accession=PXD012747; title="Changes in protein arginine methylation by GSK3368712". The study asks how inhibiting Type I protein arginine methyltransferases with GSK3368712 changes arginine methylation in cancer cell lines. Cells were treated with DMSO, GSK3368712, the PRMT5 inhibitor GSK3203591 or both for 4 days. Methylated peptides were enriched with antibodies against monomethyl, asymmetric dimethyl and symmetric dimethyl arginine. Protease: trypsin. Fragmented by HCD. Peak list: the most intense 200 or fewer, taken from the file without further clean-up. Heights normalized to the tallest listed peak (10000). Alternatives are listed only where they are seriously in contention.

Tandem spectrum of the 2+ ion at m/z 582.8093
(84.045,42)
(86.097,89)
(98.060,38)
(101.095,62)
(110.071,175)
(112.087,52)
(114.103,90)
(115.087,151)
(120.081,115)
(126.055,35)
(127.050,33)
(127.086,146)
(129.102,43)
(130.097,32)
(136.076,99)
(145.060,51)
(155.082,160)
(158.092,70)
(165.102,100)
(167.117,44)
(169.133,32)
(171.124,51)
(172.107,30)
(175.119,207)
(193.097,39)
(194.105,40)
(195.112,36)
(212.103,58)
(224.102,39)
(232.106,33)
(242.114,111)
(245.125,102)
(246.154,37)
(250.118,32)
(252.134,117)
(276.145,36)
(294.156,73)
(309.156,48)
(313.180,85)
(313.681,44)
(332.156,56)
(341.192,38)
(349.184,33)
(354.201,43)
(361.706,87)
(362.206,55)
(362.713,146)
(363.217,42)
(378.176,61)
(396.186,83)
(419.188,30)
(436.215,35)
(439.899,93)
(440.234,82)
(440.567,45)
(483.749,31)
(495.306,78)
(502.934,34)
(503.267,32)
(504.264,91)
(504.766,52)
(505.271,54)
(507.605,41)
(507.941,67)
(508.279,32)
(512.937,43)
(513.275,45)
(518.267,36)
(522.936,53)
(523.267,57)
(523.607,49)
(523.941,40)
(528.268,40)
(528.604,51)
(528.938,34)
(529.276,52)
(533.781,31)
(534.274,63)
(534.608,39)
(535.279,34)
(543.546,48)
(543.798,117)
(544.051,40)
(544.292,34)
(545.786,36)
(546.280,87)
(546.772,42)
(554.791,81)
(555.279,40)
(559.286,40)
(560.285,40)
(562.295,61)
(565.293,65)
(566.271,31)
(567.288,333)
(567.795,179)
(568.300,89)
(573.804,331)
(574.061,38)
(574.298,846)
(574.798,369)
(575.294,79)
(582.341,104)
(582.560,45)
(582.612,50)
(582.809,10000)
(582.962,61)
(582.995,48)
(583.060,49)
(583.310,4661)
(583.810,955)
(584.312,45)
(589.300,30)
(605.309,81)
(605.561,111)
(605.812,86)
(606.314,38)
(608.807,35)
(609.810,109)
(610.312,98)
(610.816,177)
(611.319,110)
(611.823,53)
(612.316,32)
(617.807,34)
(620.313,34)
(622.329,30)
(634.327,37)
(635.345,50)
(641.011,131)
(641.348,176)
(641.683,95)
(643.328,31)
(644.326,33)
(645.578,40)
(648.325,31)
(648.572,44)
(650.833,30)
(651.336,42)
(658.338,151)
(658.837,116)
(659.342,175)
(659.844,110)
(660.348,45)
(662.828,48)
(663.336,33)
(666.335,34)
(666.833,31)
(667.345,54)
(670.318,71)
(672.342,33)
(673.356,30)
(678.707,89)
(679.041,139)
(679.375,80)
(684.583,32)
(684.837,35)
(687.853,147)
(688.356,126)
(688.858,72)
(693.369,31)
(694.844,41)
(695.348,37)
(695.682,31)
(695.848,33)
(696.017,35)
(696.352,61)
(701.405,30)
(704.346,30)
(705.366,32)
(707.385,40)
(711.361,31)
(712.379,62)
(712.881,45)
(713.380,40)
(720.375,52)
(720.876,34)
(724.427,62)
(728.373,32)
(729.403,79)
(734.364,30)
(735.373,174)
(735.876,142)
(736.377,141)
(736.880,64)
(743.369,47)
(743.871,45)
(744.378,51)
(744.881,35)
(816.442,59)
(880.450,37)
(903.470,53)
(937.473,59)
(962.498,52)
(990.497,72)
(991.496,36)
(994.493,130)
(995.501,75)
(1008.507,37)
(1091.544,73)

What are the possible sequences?
R[Methyl]GGPISFSSSR
Estimated confidence: 0.99
Runners-up: none

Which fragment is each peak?
175.119: y1
349.184: y3
436.215: y4
670.318: y6
880.450: y8
937.473: y9
994.493: y10
495.306: b5
729.403: b7
816.442: b8
903.470: b9
990.497: b10
158.092: y1-NH3
245.125: y2-NH3
332.156: y3-NH3
419.188: y4-NH3
712.379: b7-NH3
701.405: a7
573.804: prec-H2O++
574.298: prec-NH3++
582.809: prec++
212.103: GGP internal
86.097: immonium L/I
112.087: immonium R-NH3
120.081: immonium F
574.798: prec-NH3++ M+1
575.294: prec-NH3++ M+2
713.380: b7-NH3 M+1
991.496: b10 M+1
995.501: y10 M+1

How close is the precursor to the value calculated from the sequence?
The calculated m/z is 582.8096, so the error is -0.6 ppm.

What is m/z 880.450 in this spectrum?
The m/z 880.450 peak is y8, meaning the last 8 residues (PISFSSSR), charge 1+.